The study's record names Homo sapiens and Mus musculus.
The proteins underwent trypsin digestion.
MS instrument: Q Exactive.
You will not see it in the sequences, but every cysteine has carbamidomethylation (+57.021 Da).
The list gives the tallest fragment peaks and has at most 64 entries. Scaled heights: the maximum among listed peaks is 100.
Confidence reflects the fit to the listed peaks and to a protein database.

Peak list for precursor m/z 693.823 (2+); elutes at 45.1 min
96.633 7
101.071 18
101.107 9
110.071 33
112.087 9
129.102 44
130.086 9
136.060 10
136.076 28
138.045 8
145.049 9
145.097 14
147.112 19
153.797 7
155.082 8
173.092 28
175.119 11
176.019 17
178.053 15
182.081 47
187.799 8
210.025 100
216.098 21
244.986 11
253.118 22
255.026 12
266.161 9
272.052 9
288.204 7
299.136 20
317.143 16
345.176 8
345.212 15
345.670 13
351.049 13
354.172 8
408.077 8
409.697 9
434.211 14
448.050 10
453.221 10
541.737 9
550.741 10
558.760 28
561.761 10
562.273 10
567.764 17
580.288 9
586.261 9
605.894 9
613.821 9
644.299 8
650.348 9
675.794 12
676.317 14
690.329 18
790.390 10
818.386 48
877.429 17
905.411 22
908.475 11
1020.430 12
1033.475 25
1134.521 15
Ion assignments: 182.081 y1 +Y, 253.118 y2 +A, 434.211 b4, 562.273 b5 +Q, 690.329 b6 +Q, 345.670 b6++, 818.386 b7 +Q, 409.697 b7++, 905.411 b8 +S, 453.221 b8++, 1033.475 b9 +Q, 1134.521 b10 +T, 567.764 b10++, 558.760 b10-H2O++, 790.390 a7, 877.429 a8, 299.136 int(SQT-H2O), 317.143 int(SQT), 101.071 imm. Q, 112.087 imm. R-NH3, 136.076 imm. Y
Best match: GGYRQQQSQTAY (99%)
Elemental formula: C58H87N19O21 | Explained intensity: 40% | Bonds covered: 8 of 11 | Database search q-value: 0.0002